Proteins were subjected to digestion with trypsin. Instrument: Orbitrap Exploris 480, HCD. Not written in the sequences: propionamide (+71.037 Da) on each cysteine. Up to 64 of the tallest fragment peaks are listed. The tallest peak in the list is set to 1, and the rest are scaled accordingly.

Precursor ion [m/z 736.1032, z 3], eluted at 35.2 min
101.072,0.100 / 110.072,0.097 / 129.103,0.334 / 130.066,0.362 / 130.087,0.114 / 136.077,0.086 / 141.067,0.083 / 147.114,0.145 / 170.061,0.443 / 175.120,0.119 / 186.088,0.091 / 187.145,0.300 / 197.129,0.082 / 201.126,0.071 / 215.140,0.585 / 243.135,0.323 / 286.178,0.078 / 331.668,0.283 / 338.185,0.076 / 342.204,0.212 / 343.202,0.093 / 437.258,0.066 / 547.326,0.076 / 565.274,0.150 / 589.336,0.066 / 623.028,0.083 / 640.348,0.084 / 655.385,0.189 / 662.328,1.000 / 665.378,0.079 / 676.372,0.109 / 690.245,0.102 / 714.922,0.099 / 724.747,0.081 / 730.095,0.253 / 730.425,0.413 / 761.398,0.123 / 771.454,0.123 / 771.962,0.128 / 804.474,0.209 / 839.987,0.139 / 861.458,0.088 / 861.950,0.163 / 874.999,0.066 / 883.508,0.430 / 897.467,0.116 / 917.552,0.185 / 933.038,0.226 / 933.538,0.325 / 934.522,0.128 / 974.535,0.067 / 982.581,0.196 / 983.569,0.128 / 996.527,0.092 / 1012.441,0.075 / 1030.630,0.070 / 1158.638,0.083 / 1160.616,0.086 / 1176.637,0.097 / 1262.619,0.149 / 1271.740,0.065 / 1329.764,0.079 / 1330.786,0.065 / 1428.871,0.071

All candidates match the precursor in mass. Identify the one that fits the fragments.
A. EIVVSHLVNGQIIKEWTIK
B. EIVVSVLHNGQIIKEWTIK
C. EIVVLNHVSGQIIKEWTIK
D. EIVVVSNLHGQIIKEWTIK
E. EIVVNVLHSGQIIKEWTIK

(A)
Matches (b and y ions) = 17 for A, 15 for B, 12 for C, 12 for D and 12 for E.

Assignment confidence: 90%
Explained peaks: 101.072 (immonium Q); 110.072 (immonium H); 129.103 (y1-H2O); 130.087 (y1-NH3); 147.114 (y1); 186.088 (internal GQ); 215.140 (a2); 243.135 (b2); 286.178 (internal VVS); 338.185 (internal SHL); 342.204 (b3); 547.326 (y4); 655.385 (y17+++); 665.378 (y11++); 676.372 (y5); 714.922 (y12++); 730.095 (precursor-H2O+++); 730.425 (precursor-NH3+++); 771.454 (y13++); 771.962 (y13++ M+1); 804.474 (y6); 839.987 (y14++); 874.999 (y15-NH3++); 883.508 (y15++); 917.552 (y7); 933.038 (y16++); 933.538 (y16++ M+1); 974.535 (b9-NH3); 982.581 (y17++); 1030.630 (y8); 1158.638 (b11-H2O); 1176.637 (b11); 1329.764 (y11)